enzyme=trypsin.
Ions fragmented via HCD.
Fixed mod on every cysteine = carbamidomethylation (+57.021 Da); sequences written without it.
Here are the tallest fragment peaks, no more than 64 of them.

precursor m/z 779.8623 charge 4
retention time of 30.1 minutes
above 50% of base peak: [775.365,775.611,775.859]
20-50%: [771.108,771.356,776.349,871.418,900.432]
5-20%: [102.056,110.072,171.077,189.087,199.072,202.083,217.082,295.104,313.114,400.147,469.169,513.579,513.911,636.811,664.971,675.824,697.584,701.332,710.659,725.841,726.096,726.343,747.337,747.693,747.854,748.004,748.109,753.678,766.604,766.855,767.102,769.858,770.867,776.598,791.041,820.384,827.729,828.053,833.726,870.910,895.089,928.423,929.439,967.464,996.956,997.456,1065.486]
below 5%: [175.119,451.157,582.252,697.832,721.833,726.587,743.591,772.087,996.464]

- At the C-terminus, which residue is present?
  It is arginine (R).

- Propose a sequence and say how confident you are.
  ESNSSLQLQHHDTTHEAATYGSMRPYR
Probability correct: 0.99

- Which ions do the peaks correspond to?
  775.61 [precursor-17^4]; 775.86 [precursor-17^4 M+1]; 775.37 [precursor-18^4]; 871.42 [y22^3]; 900.43 [y23^3]; 997.46 [y17^2 M+1]; 929.44 [y24^3]; 791.04 [y20^3]; 710.66 [y18^3]; 967.46 [y25^3]; 313.11 [b3-18]; 833.73 [y21^3]; 996.96 [y17^2]; 701.33 [y12^2]; 664.97 [y17^3]; 928.42 [y16^2]; 726.34 [y25^4 M+2]; 199.07 [b2-18]; 636.81 [y11^2]; 726.10 [y25^4 M+1]; 189.09 [a2]; 870.91 [y15^2]; 725.84 [y25^4]; 110.07 [immonium H]; 400.15 [b4-18]; 513.91 [y13^3 M+1]; 217.08 [b2]; 102.06 [a1]; 769.86 [y13^2]; 202.08 [int. SN]; 513.58 [y13^3]; 1065.49 [y18^2]; 820.38 [y14^2]; 175.12 [y1]; 996.46 [y26^3]